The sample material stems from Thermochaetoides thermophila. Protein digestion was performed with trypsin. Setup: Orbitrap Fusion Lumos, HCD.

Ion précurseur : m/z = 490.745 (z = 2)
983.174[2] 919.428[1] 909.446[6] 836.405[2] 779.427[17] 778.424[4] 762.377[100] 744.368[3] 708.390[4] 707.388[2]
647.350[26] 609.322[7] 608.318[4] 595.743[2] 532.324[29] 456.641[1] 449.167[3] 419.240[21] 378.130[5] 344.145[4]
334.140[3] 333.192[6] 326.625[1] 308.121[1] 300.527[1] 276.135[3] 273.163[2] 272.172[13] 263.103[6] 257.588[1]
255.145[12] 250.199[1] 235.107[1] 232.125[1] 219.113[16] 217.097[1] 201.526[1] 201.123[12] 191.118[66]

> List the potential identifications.
AFDDLFPR
Confidence in the match: 0.99

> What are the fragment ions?
272.17	y2+
419.24	y3+
532.32	y4+
647.35	y5+
762.38	y6+
909.45	y7+
219.11	b2+
334.14	b3+
449.17	b4+
255.15	y2-NH3+
744.37	y6-H2O+
191.12	a2+
235.11	int FD-CO
263.10	int FD
344.15	int DDL
378.13	int FDD

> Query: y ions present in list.
y2, y3, y4, y5, y6 and y7.

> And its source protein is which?
Uncharacterized protein (CTHT_0070440, G0SHL3, Chaetomium thermophilum), residues 329 to 336.

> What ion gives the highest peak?
Ion y6+ is the peak at m/z 762.377: the last 6 residues (DDLFPR), charge 1+.